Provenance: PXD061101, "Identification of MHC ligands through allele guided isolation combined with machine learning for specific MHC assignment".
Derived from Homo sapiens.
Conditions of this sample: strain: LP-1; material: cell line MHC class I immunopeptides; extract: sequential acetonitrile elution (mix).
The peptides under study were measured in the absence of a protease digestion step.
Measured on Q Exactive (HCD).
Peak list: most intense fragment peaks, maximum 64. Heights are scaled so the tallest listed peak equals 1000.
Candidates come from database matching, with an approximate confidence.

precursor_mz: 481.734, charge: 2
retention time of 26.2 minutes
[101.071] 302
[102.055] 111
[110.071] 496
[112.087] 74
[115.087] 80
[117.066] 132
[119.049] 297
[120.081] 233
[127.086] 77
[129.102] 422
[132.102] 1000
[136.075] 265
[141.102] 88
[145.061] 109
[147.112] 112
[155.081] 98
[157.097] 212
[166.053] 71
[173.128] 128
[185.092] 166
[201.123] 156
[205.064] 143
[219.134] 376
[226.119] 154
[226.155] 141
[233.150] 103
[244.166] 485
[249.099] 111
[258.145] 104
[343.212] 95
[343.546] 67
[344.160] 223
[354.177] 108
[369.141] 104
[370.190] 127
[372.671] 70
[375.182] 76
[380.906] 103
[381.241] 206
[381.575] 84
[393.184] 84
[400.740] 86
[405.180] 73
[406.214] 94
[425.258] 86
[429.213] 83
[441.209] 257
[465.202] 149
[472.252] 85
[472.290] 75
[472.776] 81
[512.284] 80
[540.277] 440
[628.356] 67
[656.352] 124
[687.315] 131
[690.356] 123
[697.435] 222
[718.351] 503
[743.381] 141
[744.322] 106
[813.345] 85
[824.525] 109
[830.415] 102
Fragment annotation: [(101.071, "imm(Q)"), (132.102, "y1"), (157.097, "a2"), (185.092, "b2"), (201.123, "y2-H2O"), (219.134, "y2"), (258.145, "y3-H2O"), (354.177, "PQQ internal"), (405.180, "y4-H2O"), (441.209, "b4"), (512.284, "a5"), (540.277, "b5"), (687.315, "b6")]
Match: SPQQVM[Oxidation]GSL (confident, 99%)
Calculated mass: 961.4539 Da
Matched intensity: 31%
Backbone bonds with an ion: 6 of 8
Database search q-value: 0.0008
Neutral mass: 961.453 Da
Residues whose order the peaks leave open: S1-P2